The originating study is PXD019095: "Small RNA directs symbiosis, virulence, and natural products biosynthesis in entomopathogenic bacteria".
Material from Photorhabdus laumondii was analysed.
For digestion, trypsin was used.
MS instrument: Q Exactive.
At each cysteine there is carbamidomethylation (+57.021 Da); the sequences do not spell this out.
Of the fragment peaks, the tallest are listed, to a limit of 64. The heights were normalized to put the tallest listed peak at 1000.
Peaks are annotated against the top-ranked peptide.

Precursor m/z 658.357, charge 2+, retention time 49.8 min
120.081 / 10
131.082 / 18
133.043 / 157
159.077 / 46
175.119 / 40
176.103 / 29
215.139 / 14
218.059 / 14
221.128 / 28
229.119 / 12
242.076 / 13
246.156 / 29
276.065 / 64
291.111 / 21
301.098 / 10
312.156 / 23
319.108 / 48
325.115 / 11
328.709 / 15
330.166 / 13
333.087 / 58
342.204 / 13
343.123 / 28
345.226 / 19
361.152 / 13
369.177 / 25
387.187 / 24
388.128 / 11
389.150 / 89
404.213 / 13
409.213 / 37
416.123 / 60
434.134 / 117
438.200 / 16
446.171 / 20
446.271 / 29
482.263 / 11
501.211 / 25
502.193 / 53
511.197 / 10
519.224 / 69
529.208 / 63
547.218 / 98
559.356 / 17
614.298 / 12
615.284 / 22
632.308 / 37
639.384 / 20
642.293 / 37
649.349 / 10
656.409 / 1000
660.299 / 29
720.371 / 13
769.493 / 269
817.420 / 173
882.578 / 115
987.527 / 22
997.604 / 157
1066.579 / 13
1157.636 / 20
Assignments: 131.082 [a2], 133.043 [imm C(cam)], 159.077 [b2], 175.119 [y1], 215.139 [int. LT], 218.059 [int. GC], 229.119 [int. DL], 246.156 [y2], 276.065 [int. CD], 291.111 [a3], 301.098 [b3-H2O], 319.108 [b3], 328.709 [y6^2], 333.087 [int. GCD], 342.204 [int. DLL], 345.226 [y3], 389.150 [int. CDL], 416.123 [b4-H2O], 434.134 [b4], 446.171 [int. GCDL], 446.271 [y4], 519.224 [a5], 529.208 [b5-H2O], 547.218 [b5], 559.356 [y5], 632.308 [a6], 639.384 [y6-NH3], 642.293 [b6-H2O], 649.349 [prec-H2O^2], 656.409 [y6], 660.299 [b6], 769.493 [y7], 882.578 [y8], 997.604 [y9], 1157.636 [y10]
Candidate: TGCDLLPLTVAR (99%)
Elemental formula: C56H98N16O18S
Theoretical neutral mass: 1314.6966 Da
Explained intensity: 81%
From protein: 4-hydroxy-tetrahydrodipicolinate synthase (dapA, A0A6L9JHR6)
Location: 145-156
Organism: Photorhabdus laumondii
Measured neutral mass: 1314.699 Da
Another precursor seems to contribute: ESLGLPPSDVFR, 2+, precursor 658.85. Ions: 330.166 [b3], 387.187 [b4], 720.371 [y6], 817.420 [y7], 987.527 [y9]